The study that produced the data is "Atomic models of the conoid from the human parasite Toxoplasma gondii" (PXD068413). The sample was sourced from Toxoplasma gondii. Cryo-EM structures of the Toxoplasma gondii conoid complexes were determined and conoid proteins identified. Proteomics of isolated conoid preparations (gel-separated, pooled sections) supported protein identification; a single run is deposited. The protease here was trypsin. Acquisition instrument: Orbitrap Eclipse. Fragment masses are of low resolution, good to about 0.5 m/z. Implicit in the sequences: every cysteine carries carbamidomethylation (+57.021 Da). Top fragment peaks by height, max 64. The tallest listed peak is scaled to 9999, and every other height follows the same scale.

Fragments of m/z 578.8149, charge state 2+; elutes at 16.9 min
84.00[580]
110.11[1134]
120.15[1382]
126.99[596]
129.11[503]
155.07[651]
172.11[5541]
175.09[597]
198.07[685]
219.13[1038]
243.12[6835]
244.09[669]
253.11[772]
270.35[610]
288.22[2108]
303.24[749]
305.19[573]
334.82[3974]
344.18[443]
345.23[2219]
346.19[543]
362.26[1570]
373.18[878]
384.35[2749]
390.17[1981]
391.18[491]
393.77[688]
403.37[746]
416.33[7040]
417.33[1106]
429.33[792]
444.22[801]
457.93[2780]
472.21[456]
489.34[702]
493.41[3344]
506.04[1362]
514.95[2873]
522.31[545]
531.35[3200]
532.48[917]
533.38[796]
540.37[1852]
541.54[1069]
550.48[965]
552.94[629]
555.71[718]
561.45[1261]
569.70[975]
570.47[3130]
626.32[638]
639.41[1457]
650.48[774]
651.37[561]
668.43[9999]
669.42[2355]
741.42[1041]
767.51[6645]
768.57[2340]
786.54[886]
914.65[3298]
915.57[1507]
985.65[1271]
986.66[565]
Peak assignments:
y2 303.24
y3 416.33
y4 531.35
y5 668.43
y5++ 334.82
y6 767.51
y6++ 384.35
y7 914.65
y7++ 457.93
y8 985.65
y8++ 493.41
y9++ 550.48
b2 172.11
b3 243.12
b4 390.17
b5 489.34
b6 626.32
b7 741.42
b9++ 506.04
y1-H2O 129.11
y5-H2O 650.48
b2-NH3 155.07
b4-NH3 373.18
b5-NH3 472.21
a4 362.26
prec-H2O++ 569.70
imm(H) 110.11
imm(F) 120.15
b4 M+1 391.18
y3 M+1 417.33
y4 M+1 532.48
y5 M+1 669.42
y6 M+1 768.57
y7 M+1 915.57
y8 M+1 986.66
Peptide: GNAFVHDLRK, confident, 99%
Formula: C51H81N17O14; Theoretical neutral mass: 1155.6149 Da; Matched intensity: 73%; Backbone bonds with an ion: 9 of 9; Organism: Toxoplasma gondii; Measured neutral mass: 1155.615 Da; Stretches of unproven order: none